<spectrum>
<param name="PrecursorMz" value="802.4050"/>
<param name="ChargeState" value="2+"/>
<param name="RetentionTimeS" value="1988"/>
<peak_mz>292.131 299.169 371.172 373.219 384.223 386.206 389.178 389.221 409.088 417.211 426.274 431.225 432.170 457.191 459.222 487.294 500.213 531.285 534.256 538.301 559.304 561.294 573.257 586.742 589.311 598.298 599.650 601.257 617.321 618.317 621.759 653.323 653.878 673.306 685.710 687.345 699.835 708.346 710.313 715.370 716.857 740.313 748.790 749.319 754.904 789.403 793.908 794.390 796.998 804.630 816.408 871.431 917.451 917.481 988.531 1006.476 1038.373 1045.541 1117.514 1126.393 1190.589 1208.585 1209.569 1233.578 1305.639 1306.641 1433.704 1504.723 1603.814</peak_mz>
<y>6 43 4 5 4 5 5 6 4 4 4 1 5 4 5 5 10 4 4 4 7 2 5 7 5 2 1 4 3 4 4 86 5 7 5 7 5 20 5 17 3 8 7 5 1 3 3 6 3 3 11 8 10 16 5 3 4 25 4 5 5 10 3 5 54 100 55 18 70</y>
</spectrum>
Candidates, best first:
1) VAQPYGATTNN(deam)LPTR - low
2) VAQPYGATTN(deam)NLPTR - very low
The doubt is over which residue is modified.
Neutral mass: 1602.795 Da
Annotated peaks (best match):
| m/z | ion |
|---|---|
| 299.169 | b3 |
| 373.219 | y3 |
| 389.178 | internal-QPY |
| 432.170 | internal-TTNN(deam) |
| 598.298 | b6-H2O |
| 653.323 | y12^2 |
| 687.345 | b7 |
| 708.346 | y13-H2O^2 |
| 715.370 | y6 |
| 816.408 | y7 |
| 871.431 | b9-H2O |
| 917.481 | y8 |
| 1045.541 | y10 |
| 1190.589 | y11-H2O |
| 1208.585 | y11 |
| 1305.639 | y12 |
| 1433.704 | y13 |
| 1504.723 | y14 |

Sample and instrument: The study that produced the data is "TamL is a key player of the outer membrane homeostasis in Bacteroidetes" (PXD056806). The sample is from Flavobacterium johnsoniae. The sample: medium: CYE medium. Proteins were proteolysed with trypsin. Instrument = timsTOF Pro.